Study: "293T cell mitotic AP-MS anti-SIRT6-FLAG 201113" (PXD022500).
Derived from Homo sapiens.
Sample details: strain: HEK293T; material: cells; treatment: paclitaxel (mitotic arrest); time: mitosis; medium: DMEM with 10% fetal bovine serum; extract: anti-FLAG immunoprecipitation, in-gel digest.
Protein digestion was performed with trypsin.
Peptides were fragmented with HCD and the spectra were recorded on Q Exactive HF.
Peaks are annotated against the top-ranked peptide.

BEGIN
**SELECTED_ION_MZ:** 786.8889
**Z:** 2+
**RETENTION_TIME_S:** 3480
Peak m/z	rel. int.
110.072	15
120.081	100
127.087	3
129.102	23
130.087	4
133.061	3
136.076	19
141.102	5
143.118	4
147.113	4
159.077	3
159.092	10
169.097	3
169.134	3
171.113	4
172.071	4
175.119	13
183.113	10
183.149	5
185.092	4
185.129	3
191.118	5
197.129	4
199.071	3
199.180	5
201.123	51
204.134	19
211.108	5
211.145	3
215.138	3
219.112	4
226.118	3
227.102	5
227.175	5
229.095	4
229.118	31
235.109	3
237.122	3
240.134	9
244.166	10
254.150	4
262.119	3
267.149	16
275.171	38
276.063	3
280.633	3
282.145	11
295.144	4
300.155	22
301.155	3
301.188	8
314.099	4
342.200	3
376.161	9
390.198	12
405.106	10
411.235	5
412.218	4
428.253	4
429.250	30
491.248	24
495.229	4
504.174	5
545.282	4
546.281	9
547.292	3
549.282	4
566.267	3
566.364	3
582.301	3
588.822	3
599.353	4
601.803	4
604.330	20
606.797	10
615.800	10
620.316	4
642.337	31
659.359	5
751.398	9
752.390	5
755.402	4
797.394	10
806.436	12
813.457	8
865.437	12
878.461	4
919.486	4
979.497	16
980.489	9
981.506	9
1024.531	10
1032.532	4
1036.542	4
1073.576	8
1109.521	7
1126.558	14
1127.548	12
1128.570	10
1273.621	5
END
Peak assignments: imm(F) (120.081), y1-H2O (129.102), y1-NH3 (130.087), y1 (147.113), a2 (201.123), b2-H2O (211.108), b2 (229.118), b3-H2O (282.145), b3 (300.155), internal FNN (376.161), y3 (390.198), y4 (491.248), y5 (604.330), y6 (751.398), y7 (865.437), y9-NH3 (1109.521), y9 (1126.558), y10 (1273.621)
Rank 1: EVAFFNNFLTD(+57.02)AK
Assignment confidence: very low
Other possibilities: EVAFFNNFLTDAK(+57.02), very low
Same sequence; the site is what is uncertain.
Neutral mass: 1571.763 Da